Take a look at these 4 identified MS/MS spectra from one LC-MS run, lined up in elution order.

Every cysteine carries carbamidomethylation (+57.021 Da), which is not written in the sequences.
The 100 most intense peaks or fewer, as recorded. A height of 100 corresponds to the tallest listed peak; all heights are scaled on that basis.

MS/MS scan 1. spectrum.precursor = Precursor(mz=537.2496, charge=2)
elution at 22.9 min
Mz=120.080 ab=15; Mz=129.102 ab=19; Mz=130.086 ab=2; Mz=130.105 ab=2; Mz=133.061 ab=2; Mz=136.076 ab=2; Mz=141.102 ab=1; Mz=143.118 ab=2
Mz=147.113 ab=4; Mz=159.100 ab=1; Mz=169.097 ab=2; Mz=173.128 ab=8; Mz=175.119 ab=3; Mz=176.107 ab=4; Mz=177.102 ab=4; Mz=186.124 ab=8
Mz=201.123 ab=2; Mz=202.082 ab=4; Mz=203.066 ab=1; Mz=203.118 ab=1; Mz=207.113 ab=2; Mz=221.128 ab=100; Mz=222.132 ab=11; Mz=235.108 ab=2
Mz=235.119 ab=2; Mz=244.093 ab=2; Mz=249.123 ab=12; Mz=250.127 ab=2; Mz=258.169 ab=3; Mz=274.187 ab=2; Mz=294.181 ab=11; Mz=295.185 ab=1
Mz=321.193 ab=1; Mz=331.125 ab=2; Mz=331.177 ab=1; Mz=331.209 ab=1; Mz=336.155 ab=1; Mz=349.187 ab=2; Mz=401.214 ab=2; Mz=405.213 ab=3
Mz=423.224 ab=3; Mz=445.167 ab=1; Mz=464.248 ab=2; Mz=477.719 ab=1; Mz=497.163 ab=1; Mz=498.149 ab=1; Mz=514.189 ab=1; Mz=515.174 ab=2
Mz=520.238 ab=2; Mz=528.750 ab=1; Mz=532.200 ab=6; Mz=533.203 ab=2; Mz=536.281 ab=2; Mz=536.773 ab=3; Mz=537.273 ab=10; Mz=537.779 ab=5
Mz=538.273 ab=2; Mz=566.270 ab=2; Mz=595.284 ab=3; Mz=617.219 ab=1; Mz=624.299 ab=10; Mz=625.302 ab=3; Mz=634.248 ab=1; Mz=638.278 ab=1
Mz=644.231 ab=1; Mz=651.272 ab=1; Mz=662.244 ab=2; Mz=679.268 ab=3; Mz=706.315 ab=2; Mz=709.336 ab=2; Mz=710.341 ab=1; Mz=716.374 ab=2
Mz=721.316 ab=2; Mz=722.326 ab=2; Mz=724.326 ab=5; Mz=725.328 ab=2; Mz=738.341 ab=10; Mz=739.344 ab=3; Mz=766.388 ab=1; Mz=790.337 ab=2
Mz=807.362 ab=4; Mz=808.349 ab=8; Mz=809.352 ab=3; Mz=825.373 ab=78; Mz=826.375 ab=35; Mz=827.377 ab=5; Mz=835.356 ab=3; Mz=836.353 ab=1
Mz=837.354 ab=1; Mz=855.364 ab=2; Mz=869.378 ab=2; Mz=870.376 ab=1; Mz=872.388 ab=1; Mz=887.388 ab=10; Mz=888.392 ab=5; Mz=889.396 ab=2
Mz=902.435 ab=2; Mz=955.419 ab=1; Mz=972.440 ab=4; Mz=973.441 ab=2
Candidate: TFSNSNEFK
Probability: 99%
Chemical formula: C47H68N12O17; Error: +2.0 ppm
Fragment matches: F immonium 120.080, y1-H2O 129.102, y1-NH3 130.086, y1-H2O 13C 130.105, y1 147.113, int(SN) 202.082, int(FS-CO) 207.113, a2 221.128, a2 13C 222.132, int(FS) 235.108, int(NE) 244.093, b2 249.123, b2 13C 250.127, y2 294.181, y2 13C 295.185, int(SNE) 331.125, b3 336.155, y3-H2O 405.213, y3 423.224, int(NSNE) 445.167, y8-H2O(2+) 477.719, y4-NH3 520.238, y5 624.299, y5 13C 625.302, b6-NH3 634.248, b6 651.272, y6-NH3 721.316, y6 738.341, y6 13C 739.344, y7-H2O 807.362, y7-NH3 808.349, y7-NH3 13C 809.352, y7 825.373, y7 13C 826.375, y7 13C2 827.377, y8-NH3 955.419, y8 972.440, y8 13C 973.441

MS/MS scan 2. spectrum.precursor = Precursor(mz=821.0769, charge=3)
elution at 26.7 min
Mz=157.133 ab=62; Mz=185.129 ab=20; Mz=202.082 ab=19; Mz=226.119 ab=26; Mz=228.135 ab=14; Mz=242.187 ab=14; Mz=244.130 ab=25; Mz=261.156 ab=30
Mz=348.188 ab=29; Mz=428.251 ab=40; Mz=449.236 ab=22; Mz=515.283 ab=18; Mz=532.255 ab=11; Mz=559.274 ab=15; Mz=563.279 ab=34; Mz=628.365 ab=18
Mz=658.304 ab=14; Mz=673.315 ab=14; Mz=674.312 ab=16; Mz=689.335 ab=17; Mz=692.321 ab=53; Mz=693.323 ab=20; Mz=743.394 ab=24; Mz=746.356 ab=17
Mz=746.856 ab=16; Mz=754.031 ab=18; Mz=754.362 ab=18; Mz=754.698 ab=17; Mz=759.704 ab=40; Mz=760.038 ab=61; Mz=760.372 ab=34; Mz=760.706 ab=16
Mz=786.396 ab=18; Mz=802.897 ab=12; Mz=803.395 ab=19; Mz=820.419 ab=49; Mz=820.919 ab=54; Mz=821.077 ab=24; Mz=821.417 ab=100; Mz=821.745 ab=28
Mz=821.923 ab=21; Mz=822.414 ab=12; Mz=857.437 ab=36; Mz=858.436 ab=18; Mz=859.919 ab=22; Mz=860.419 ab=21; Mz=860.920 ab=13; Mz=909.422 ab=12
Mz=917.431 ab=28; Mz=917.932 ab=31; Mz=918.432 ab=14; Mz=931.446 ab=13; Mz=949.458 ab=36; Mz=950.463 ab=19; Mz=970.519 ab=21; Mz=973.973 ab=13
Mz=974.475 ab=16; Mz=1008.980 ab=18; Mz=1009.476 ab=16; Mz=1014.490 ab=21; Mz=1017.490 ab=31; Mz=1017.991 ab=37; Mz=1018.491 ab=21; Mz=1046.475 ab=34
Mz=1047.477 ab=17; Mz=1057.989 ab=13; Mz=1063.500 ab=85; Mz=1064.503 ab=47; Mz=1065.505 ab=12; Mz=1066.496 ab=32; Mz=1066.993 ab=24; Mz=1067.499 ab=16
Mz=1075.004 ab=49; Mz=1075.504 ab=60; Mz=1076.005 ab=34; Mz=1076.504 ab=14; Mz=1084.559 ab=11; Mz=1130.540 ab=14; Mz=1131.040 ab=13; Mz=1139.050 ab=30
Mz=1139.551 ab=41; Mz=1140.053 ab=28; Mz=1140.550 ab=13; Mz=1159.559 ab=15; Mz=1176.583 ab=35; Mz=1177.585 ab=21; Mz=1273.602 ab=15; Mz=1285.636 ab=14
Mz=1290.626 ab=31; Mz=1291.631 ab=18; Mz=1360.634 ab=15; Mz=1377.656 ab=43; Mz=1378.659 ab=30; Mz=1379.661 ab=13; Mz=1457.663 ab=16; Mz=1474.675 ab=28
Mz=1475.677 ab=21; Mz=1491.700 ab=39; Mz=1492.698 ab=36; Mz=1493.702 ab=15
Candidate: ALKDSLDNLNSNLNEKENTSNK
Probability: 99%
Chemical formula: C100H169N31O41; Error: -0.1 ppm
Fragment matches: a2 157.133, b2 185.129, int(NS) 202.082, int(NL) 228.135, int(LK) 242.187, y2-NH3 244.130, y2 261.156, y3 348.188, b4 428.251, y4 449.236, b5 515.283, y9(2+) 532.255, y5 563.279, b6 628.365, y6-H2O 674.312, y12(2+) 689.335, y6 692.321, y6 13C 693.323, b7 743.394, y13(2+) 746.356, y13(2+) 13C 746.856, y20(3+) 759.704, y20(3+) 13C 760.038, y20(3+) 13C2 760.372, y20(3+) 13C3 760.706, y14(2+) 802.897, y7-NH3 803.395, parent(3+) 821.077, b8 857.437, b8 13C 858.436, y15(2+) 859.919, y15(2+) 13C 860.419, y15(2+) 13C2 860.920, y16(2+) 917.431, y16(2+) 13C 917.932, y16(2+) 13C2 918.432, y8-H2O 931.446, y8 949.458, y8 13C 950.463, b9 970.519, y17(2+) 973.973, y17(2+) 13C 974.475, y18-NH3(2+) 1008.980, y18-NH3(2+) 13C 1009.476, y18(2+) 1017.490, y18(2+) 13C 1017.991, y18(2+) 13C2 1018.491, y9-NH3 1046.475, y9-NH3 13C 1047.477, y9 1063.500, y9 13C 1064.503, y9 13C2 1065.505, y19-NH3(2+) 1066.496, y19-NH3(2+) 13C 1066.993, y19-NH3(2+) 13C2 1067.499, y19(2+) 1075.004, y19(2+) 13C 1075.504, y19(2+) 13C2 1076.005, y19(2+) 13C3 1076.504, b10 1084.559, y20-NH3(2+) 1130.540, y20-NH3(2+) 13C 1131.040, y20(2+) 1139.050, y20(2+) 13C 1139.551, y20(2+) 13C2 1140.053, y20(2+) 13C3 1140.550, y10-NH3 1159.559, y10 1176.583, y10 13C 1177.585, y11-NH3 1273.602, b12 1285.636, y11 1290.626, y11 13C 1291.631, y12-NH3 1360.634, y12 1377.656, y12 13C 1378.659, y12 13C2 1379.661, y13-NH3 1474.675, y13-NH3 13C 1475.677, y13 1491.700, y13 13C 1492.698, y13 13C2 1493.702

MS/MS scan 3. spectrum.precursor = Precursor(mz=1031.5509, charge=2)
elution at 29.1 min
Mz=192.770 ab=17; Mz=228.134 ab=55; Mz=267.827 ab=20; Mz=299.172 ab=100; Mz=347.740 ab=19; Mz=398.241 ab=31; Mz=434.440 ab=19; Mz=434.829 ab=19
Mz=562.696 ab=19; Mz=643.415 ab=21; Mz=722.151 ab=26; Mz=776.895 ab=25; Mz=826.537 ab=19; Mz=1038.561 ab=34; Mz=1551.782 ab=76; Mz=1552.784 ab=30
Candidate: NLAVLPNSNTPVSSTSVHPK
Probability: 90%
Chemical formula: C89H148N26O30; Error: +0.9 ppm
Fragment matches: b2 228.134, b3 299.172, b4 398.241, y10 1038.561, y15 1551.782, y15 13C 1552.784

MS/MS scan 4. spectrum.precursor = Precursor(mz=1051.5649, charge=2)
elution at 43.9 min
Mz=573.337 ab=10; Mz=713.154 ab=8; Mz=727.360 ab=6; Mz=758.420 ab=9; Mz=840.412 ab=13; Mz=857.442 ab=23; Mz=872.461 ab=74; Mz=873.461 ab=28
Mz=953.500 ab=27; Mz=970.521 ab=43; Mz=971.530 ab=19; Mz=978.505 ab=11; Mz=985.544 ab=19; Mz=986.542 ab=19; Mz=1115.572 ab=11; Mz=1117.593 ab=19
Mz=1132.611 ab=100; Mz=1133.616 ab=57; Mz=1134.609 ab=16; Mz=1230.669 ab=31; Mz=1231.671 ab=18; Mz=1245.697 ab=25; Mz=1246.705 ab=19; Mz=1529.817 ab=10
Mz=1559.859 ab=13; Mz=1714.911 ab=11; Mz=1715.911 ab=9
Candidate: NITDVSNLIFINNAGQQIK
Probability: 90%
Chemical formula: C92H152N26O30; Error: -0.7 ppm
Fragment matches: y5 573.337, y7 758.420, b8-NH3 840.412, b8 857.442, y8 872.461, y8 13C 873.461, b9-NH3 953.500, b9 970.521, b9 13C 971.530, y9 985.544, y9 13C 986.542, y10-NH3 1115.572, b10 1117.593, y10 1132.611, y10 13C 1133.616, b11 1230.669, b11 13C 1231.671, y11 1245.697, y11 13C 1246.705, b14 1529.817, y14 1559.859

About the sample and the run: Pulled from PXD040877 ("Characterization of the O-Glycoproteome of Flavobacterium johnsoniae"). Organism of origin: Flavobacterium johnsoniae UW101. Sample conditions: strain: UW101; extract: SDS-PAGE gel bands, trypsin digest. Proteins were cut into peptides with trypsin. The peptides were measured on Orbitrap Fusion Lumos.